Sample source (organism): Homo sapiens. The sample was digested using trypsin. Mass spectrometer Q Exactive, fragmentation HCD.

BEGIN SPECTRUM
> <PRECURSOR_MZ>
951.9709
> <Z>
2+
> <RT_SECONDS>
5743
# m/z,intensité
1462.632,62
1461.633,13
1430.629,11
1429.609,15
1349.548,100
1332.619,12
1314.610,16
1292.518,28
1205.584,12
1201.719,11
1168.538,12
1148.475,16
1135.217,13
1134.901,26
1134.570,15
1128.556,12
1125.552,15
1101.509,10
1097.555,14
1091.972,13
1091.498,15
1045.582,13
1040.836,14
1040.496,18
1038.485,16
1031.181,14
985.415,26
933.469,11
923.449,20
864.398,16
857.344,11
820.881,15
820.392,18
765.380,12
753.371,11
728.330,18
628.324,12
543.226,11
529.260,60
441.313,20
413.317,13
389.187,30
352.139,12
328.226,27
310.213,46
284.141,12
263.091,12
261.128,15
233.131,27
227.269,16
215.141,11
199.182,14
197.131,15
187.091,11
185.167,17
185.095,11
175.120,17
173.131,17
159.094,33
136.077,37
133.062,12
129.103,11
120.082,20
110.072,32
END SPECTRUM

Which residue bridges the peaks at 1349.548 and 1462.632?
The residue mass of leucine or isoleucine (L/I) is 113.084, which matches the gap of 113.084.

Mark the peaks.
  175.120 y1 +R
  857.344 y8
  985.415 y10 +GA
  1148.475 y11 +Y
  1292.518 y13 +GS
  1349.548 y14 +G
  1462.632 y15 +I
  215.141 b2 +IT
  328.226 b3 +L
  441.313 b4 +I
  197.131 b2-H2O
  310.213 b3-H2O
  413.317 a4
  136.077 imm Y

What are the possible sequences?
ITLIIGGSYGAGNYGMCGR
Chance of being right: 0.99

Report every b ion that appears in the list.
b2, b3 and b4.